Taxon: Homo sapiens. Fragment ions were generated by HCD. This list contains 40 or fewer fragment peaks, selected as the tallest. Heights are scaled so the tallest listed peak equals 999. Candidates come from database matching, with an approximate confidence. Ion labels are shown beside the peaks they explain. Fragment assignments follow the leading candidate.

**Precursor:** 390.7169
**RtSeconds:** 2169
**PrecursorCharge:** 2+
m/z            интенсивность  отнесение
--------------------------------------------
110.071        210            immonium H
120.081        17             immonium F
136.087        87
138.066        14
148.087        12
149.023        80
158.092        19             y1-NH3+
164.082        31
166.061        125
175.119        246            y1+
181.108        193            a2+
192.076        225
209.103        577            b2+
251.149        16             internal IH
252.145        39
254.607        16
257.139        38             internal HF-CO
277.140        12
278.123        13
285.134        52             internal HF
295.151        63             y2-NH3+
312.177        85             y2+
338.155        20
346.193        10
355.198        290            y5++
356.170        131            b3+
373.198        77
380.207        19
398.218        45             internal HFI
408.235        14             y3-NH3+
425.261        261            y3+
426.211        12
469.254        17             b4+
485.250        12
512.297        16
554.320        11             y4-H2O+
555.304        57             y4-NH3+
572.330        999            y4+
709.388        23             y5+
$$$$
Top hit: AHFIHR (99%)
Mods: none | Molecular formula: C36H53N13O7 | Calculated mass: 779.4191 Da | Precursor error: +0.2 ppm | Intensity explained: 80% | Backbone bonds with an ion: 5 of 5 | Taxon: Homo sapiens | Order not shown by the fragments: none